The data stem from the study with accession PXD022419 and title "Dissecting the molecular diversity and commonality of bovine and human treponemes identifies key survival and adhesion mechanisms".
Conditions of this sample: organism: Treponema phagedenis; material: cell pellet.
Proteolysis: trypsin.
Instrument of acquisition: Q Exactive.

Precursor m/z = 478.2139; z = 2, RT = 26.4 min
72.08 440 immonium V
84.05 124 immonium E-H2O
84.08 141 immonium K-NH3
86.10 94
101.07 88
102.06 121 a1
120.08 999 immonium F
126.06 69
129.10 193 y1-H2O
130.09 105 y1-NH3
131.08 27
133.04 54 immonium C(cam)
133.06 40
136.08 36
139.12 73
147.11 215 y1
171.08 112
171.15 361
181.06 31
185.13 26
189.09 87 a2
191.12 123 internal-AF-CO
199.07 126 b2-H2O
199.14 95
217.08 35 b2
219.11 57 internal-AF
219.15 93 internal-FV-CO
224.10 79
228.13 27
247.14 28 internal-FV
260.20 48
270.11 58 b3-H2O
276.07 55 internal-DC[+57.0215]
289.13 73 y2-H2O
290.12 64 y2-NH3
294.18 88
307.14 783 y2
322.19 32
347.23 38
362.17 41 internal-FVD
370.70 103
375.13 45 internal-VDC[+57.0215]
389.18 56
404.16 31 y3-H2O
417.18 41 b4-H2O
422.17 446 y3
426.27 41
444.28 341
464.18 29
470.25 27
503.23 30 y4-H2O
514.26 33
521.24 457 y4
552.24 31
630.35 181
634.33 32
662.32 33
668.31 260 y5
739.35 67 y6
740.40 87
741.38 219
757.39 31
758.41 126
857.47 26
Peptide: ESAFVDC[+57.0215]K
Chance of being right: 0.99
PTMs: carbamidomethylation on C7; Calculated monoisotopic mass: 954.4117 Da; Explained intensity: 66%; Bonds covered: 6 of 7; Measured neutral mass: 954.413 Da; Order not fixed by the main ion series: E1-S2